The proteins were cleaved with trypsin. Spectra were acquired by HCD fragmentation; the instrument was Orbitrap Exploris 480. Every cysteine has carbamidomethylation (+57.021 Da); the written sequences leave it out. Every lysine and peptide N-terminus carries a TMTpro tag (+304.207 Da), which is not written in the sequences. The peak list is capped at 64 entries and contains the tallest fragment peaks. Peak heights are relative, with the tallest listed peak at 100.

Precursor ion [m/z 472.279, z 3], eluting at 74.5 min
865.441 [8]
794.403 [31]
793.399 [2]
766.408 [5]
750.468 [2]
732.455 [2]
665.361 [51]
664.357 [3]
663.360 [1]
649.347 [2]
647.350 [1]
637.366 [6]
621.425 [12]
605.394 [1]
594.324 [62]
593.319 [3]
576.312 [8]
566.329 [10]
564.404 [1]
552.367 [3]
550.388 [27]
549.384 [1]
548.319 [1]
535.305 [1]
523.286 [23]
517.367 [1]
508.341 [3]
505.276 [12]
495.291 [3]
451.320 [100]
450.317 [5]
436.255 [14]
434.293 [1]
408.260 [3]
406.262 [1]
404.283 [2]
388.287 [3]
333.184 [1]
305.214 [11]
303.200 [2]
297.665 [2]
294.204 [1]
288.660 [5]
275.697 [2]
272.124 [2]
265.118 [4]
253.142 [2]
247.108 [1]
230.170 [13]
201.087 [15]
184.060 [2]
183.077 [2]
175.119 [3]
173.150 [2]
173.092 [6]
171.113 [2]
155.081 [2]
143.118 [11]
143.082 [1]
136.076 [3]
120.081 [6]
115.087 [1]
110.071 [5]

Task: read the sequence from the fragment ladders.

With m/z 472.279 and charge 3+, the precursor has a neutral mass of 1413.815 Da.

y series, C-terminal end first, starting from the mass of water plus a proton (19.018):
y1 451.320: +432.302 = K(+304.21)
y2 550.388: +99.068 = V
y3 621.425: +71.037 = A
y4 750.468: +129.043 = E
MH+ minus the last y ion: 664.35 = a gap (residues unknown)

b ladder (N-terminus first), start = proton (1.007):
b1 436.255: +435.248 = M with the terminal +304.21
b2 523.286: +87.031 = S
b3 594.324: +71.038 = A
b4 665.361: +71.037 = A
b5 794.403: +129.042 = E
b6 865.441: +71.038 = A
MH+ minus water minus the last b ion: 531.37 = possibly K(+304.21) + V

Answer: the peptide is MSAAEAVK, with calculated mass 1413.815 Da.

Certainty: near certain
Assignments:
ion	m/z
internal-AA-CO	115.09
internal-AA	143.08
internal-AV-CO	143.12
internal-AV	171.11
internal-AE-CO	173.09
internal-AE-H2O	183.08
internal-AE	201.09
internal-AAE	272.12
y(2)++	275.70
whole tag	305.21
a(1)	408.26
y(1)-NH3	434.29
b(1)	436.26
y(1)	451.32
a(2)	495.29
b(2)-H2O	505.28
b(2)	523.29
y(2)	550.39
a(3)	566.33
b(3)-H2O	576.31
b(3)	594.32
y(3)	621.43
a(4)	637.37
b(4)-H2O	647.35
b(4)	665.36
y(4)-H2O	732.46
y(4)	750.47
a(5)	766.41
b(5)	794.40
b(6)	865.44